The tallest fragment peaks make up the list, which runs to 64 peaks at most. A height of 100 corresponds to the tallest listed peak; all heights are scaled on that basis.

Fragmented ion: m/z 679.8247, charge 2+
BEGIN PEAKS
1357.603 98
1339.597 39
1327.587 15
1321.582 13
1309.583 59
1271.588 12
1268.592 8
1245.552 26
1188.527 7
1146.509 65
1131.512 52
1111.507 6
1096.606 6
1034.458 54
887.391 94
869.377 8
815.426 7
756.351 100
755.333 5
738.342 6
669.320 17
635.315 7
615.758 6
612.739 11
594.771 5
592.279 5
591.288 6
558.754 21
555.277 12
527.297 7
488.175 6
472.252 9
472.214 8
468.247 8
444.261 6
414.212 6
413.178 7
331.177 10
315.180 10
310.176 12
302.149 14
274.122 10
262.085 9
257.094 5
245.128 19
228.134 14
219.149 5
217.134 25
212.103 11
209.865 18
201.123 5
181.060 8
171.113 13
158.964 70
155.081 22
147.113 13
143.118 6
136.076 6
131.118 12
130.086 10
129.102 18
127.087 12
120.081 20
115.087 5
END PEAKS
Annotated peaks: 120.081 imm. F | 127.087 internal GP-CO | 129.102 y1-H2O | 130.086 y1-NH3 | 136.076 imm. Y | 143.118 a2 | 147.113 y1 | 155.081 internal GP | 171.113 b2 | 212.103 internal GGP | 217.134 internal PF-CO | 228.134 b3 | 245.128 internal PF | 302.149 internal GPF | 310.176 y2 | 444.261 a5 | 468.247 y4 | 472.252 b5 | 555.277 y5 | 594.771 y11++ | 669.320 y6 | 738.342 y7-H2O | 756.351 y7 | 869.377 y8-H2O | 887.391 y8 | 1034.458 y9 | 1131.512 y10 | 1188.527 y11 | 1245.552 y12
What it could be:
1. LGGPFMSNSGTYK: 99%
Formula: C60H91N15O19S
Precursor mass error: +0.9 ppm
Species: Candidatus Nitrosocaldus
Neutral mass: 1357.635 Da
Order not fixed by the main ion series: G10-T11

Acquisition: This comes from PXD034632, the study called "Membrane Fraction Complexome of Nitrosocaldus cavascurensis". The origin of the sample is Candidatus Nitrosocaldus cavascurensis. Sample details: material: cell membrane fraction; medium: freshwater medium with 1 mM ammonium chloride and 1 mM pyruvate; setting: bioreactor batch culture at 68 °C, pH 7.0; extract: n-dodecyl-beta-D-maltoside solubilized membrane proteins, blue-native PAGE gel bands. Digest: trypsin. Acquisition instrument: Q Exactive HF. Processing: isotope clusters collapsed and converted to charge 1; other peaks left as measured.